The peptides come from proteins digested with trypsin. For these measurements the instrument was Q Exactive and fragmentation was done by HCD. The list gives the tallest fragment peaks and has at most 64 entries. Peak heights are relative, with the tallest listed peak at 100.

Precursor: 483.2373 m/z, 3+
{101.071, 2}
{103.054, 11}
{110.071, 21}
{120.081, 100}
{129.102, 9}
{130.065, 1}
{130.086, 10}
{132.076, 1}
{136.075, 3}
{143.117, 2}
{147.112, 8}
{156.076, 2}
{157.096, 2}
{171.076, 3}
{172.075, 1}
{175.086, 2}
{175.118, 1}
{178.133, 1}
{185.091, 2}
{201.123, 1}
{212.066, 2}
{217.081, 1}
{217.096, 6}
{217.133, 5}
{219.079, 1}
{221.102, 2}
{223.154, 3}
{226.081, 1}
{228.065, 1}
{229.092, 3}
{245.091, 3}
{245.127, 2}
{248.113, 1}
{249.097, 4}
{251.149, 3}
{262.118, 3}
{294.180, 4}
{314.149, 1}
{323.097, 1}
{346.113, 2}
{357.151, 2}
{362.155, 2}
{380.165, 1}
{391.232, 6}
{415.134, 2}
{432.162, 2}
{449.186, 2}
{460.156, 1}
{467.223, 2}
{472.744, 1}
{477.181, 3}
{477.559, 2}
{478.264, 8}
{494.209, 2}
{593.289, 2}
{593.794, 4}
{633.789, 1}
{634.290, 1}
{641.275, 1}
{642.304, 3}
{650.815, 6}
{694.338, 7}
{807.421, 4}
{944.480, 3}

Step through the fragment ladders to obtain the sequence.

Neutral precursor mass: 1446.690 Da, from m/z 483.2373 at charge 3+.

y ladder from the C-terminus, baseline water + proton = 19.018:
y1 147.112: +128.094 = K
y2 294.180: +147.068 = F
y3 391.232: +97.052 = P
y4 478.264: +87.032 = S
y5 593.289: +115.025 = D
y6 694.338: +101.049 = T
y7 807.421: +113.083 = L/I
y8 944.480: +137.059 = H
Last y ion to MH+: 503.22 = an unread stretch

We read the b series from the N-terminus, starting from a proton (1.007):
b2 262.118: +261.111 = tentatively F + N, order unknown
b(n) 641.275: +379.157 = an unread stretch

The complement of y 944.480 lies 242.11 from b 262.118: tentatively N + Q, order unknown

The steps fix [gap 261.111][gap 242.11]HLTDSPFK, where a mass stands for residues that they leave open. L = Leu or Ile.

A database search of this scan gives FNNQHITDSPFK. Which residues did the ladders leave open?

- FN: calculated 261.111, observed 261.111
- NQ: calculated 242.102, observed 242.11
Whole peptide: calculated 1446.689 Da, measured 1446.690.

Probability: 0.99
What each peak is: 101.071 -> immonium Q, 110.071 -> immonium H, 120.081 -> immonium F, 129.102 -> y1-H2O, 130.086 -> y1-NH3, 147.112 -> y1, 157.096 -> int SP-CO, 185.091 -> int SP, 217.081 -> int TD, 217.133 -> int PF-CO, 223.154 -> int HI-CO, 229.092 -> int NN, 245.091 -> b2-NH3, 245.127 -> int PF, 251.149 -> int HI, 262.118 -> b2, 294.180 -> y2, 357.151 -> int NNQ, 380.165 -> int NQH, 391.232 -> y3, 467.223 -> int HITD, 472.744 -> y8++, 477.559 -> prec-NH3+++, 478.264 -> y4, 494.209 -> int NNQH, 593.289 -> y5, 593.794 -> y10++, 641.275 -> b5, 650.815 -> y11++, 694.338 -> y6, 807.421 -> y7, 944.480 -> y8